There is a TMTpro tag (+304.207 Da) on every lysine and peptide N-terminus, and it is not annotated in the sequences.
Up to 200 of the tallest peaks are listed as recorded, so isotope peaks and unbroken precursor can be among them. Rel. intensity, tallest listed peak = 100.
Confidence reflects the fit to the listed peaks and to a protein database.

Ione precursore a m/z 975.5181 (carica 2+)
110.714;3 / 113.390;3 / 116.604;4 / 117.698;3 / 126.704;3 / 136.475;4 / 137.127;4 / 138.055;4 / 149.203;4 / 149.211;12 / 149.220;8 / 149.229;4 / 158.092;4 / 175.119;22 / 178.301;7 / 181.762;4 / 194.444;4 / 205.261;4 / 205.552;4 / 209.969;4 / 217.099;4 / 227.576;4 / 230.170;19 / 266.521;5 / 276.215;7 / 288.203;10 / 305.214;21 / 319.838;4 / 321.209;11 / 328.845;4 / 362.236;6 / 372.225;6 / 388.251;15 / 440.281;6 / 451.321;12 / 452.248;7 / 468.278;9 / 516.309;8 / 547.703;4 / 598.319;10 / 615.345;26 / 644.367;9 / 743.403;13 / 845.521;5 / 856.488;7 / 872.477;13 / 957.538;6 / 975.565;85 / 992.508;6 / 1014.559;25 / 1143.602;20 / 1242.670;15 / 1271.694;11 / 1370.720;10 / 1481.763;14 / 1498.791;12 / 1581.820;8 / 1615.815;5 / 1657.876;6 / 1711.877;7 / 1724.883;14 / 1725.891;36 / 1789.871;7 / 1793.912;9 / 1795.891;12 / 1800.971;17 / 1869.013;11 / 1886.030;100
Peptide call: M(ox)QQVEASLQPETLR, probability 99%
Mods: oxidation on M1 | Elemental formula: C76[13C]7H141N21[15N]2O28S | Error: +0.2 ppm | Matched intensity: 33% | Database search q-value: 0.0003 | Order taken from the database: A6-S7, P10-T12
Explained peaks: 158.092 -> y1-NH3, 175.119 -> y1, 288.203 -> y2, 305.214 -> whole tag, 372.225 -> y3-NH3, 452.248 -> b1, 516.309 -> b2-CH4SO, 598.319 -> y5-NH3, 615.345 -> y5, 644.367 -> b3-CH4SO, 743.403 -> y6, 856.488 -> y7, 872.477 -> b5-CH4SO, 1014.559 -> y9, 1143.602 -> y10, 1242.670 -> y11, 1271.694 -> b9-CH4SO, 1370.720 -> y12, 1481.763 -> y13-NH3, 1498.791 -> y13

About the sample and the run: Sample from Mus musculus. Conditions of this sample: strain: C57BL/6J; genotype: wild type; mixed in run: ages 6, 15, 24 and 30 months. The digestion used trypsin. Instrument of acquisition: Orbitrap Fusion Lumos.